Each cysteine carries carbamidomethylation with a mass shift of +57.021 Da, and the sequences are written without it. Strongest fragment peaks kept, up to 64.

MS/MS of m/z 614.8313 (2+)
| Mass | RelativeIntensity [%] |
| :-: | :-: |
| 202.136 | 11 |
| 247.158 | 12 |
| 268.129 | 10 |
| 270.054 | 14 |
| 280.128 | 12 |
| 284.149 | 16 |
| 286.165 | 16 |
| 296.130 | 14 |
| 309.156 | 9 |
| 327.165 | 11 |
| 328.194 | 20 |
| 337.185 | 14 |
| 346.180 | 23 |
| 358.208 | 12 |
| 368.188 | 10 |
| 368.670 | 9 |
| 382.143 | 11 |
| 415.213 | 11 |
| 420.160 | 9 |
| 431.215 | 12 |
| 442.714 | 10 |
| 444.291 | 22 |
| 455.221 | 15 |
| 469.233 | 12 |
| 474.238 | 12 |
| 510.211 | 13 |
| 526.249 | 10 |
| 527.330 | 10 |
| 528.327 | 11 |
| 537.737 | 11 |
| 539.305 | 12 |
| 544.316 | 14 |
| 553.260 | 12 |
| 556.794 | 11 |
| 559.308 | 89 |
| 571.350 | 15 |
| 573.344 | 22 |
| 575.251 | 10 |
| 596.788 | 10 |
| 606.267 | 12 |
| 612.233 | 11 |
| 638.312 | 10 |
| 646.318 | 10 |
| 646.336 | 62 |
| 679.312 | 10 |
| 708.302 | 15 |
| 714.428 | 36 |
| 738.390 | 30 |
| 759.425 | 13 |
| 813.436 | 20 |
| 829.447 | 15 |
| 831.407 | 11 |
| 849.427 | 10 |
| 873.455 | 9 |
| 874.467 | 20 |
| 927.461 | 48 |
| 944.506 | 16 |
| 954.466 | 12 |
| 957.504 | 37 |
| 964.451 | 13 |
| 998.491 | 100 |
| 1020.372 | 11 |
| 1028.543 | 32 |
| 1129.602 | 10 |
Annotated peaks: 559.31 is y5, 646.34 is y6 +S, 759.43 is y7 +I, 873.46 is y8 +N, 944.51 is y9 +A, 268.13 is b3-NH3
Candidate sequences:
#1 GLNANISPVESK (0.90)
Monoisotopic mass: 1227.6459 Da
Intensity explained: 17%
Bond coverage: 5 of 11
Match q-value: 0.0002
Taxon: Schizosaccharomyces pombe
Observed mass: 1227.648 Da

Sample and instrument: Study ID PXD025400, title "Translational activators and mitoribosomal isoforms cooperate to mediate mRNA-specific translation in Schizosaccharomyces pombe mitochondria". Biological source: Schizosaccharomyces pombe 927. Experimental condition: material: mitochondria; extract: anti-cMyc immunoprecipitate. Digestion was done with trypsin. Acquisition instrument: timsTOF Pro.